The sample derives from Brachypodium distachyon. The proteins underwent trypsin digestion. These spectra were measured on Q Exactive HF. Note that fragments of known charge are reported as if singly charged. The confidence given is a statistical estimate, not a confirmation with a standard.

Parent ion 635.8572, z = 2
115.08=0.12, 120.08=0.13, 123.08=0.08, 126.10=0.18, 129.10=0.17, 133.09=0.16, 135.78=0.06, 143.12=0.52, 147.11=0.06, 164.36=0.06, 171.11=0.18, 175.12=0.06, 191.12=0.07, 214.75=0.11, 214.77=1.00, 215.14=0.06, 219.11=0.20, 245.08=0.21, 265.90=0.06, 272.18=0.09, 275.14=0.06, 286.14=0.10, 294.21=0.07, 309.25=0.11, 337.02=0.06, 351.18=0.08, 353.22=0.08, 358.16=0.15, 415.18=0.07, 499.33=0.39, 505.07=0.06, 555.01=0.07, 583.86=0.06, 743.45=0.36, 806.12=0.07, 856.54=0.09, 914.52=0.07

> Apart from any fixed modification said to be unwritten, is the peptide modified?
No, there is none to report.

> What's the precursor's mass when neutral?
It is 1269.700 Da, since (m/z − 1.00728) × 2 gives that value.

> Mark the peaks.
y1 +K at 147.11, y5 at 499.33, y7 +MI at 743.45, y8 +I at 856.54, b2 +GI at 171.11, b3 +D at 286.14, b4 +E at 415.18, y1-H2O at 129.10, a2 at 143.12, PLAA internal at 353.22, IDE internal at 358.16

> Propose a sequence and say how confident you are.
1) GIDEIMIPLAAK (0.99)

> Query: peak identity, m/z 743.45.
At m/z 743.45 the ion is y7, which denotes the last 7 residues (MIPLAAK), charge 1+.

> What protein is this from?
Ferredoxin--NADP reductase, chloroplastic (LOC100844703, I1H1Z5), residues 332 to 343.

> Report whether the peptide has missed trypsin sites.
None.

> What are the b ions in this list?
b2, b3 and b4.